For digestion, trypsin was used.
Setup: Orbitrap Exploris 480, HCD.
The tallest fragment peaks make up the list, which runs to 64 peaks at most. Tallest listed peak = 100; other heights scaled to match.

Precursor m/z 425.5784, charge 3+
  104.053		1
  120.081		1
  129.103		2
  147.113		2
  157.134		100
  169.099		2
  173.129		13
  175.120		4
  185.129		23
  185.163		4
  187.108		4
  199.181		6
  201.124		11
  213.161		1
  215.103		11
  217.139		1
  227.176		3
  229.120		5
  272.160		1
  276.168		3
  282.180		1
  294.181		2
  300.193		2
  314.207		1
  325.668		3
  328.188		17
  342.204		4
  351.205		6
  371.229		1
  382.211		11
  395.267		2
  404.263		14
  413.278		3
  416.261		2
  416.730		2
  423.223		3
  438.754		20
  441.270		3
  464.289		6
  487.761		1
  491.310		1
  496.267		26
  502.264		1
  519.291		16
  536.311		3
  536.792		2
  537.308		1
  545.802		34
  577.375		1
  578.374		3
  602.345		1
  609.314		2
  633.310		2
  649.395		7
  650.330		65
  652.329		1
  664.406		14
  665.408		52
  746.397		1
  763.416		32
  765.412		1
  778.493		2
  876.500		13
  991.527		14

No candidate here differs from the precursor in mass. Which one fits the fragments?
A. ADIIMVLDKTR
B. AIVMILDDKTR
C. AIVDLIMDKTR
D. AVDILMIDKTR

Answer: C

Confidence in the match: firm
Annotation: 175.120 (y1), 276.168 (y2), 404.263 (y3), 519.291 (y4), 650.330 (y5), 325.668 (y5++), 763.416 (y6), 382.211 (y6++), 876.500 (y7), 438.754 (y7++), 991.527 (y8), 496.267 (y8++), 545.802 (y9++), 602.345 (y10++), 185.129 (b2), 502.264 (y4-NH3), 633.310 (y5-NH3), 536.792 (y9-H2O++), 157.134 (a2), 187.108 (VD-CO internal), 199.181 (LI-CO internal), 201.124 (DL-CO internal), 213.161 (IV internal), 215.103 (VD internal), 227.176 (LI internal), 229.120 (DL internal), 328.188 (IVD internal), 342.204 (DLI internal), 441.270 (IVDL internal), 104.053 (Imm-M)
Likely co-fragmented peptide: AISIIGFK (2+), giving 147.113 (y1), 272.160 (b3), 294.181 (y2), 351.205 (y3), 464.289 (y4), 577.375 (y5), 664.406 (y6)